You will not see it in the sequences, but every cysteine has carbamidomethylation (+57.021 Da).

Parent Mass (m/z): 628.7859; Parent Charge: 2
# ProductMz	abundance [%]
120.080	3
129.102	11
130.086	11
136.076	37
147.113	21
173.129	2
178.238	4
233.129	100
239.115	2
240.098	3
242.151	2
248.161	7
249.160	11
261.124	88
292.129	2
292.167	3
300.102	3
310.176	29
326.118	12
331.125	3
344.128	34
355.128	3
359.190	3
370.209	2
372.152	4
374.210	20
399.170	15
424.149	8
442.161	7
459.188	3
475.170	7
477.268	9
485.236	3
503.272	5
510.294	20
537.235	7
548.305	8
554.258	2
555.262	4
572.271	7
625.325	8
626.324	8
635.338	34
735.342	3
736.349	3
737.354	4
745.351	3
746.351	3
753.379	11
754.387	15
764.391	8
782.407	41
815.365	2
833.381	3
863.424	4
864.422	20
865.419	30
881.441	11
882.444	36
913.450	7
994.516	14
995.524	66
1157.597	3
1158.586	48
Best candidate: [-17.0265]-QTMMFSATQTK, probability 99%
Matched intensity: 24%; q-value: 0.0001; Organism: Trichoplusia ni; Residues whose order the peaks leave open: Q1-M3, T8-Q9
Peak identities:
782.407	y7
344.128	b3
635.338	y6
147.113	y1
326.118	b3-H2O
130.086	y1-NH3
129.102	y1-H2O
477.268	y4
548.305	y5
764.391	y7-H2O
248.161	y2
913.450	y8
475.170	b4
120.080	immonium F
359.190	y3-NH3

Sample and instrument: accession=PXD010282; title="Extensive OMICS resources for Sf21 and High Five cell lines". The study covers Spodoptera frugiperda and Trichoplusia ni. Peptides were produced with trypsin as the protease. The peak lists were processed by MaxQuant, which moves fragments of known charge to their 1+ m/z.